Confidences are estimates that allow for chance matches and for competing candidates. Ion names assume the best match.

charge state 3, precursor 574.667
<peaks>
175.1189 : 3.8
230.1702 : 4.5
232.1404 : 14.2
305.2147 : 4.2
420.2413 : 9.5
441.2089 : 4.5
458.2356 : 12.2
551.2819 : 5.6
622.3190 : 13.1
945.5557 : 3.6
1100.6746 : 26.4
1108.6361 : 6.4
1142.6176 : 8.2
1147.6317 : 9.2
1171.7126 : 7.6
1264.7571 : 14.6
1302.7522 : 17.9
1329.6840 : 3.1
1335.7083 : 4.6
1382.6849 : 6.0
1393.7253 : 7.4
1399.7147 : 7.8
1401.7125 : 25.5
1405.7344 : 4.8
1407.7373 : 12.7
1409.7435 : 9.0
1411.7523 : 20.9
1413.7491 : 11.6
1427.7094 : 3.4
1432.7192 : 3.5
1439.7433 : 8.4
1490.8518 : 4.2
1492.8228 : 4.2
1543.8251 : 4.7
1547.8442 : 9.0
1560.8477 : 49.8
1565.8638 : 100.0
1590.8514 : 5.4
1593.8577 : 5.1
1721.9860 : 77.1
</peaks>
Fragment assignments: y1 +R (175.1189) | y2 +G (232.1404) | y4 +PE (458.2356) | y7 +PLK(tmtpro) (1100.6746) | y8 +A (1171.7126) | y9 +M (1302.7522) | b1 +(tmtpro)-D (420.2413) | b2 +M (551.2819) | b3 +A (622.3190) | b6 +PLK(tmtpro) (1264.7571) | b8 +PE (1490.8518) | y4-NH3 (441.2089) | prec (1721.9860) | whole tag (305.2147)
First choice: (tmtpro)-DMAPLK(tmtpro)PEGR
P(correct): 0.99
Chemical formula: C63[13C]14H130N16[15N]4O21S; Theoretical neutral mass: 1720.9791 Da; Cleavages seen: 6 of 9; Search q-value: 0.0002; Precursor neutral mass: 1720.979 Da; Order not shown by the fragments: P4-K6, P7-E8

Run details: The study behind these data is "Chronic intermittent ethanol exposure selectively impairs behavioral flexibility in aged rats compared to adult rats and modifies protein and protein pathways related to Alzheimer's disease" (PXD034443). The sample was taken from Rattus norvegicus. Enzyme: trypsin. These spectra were measured on Q Exactive HF.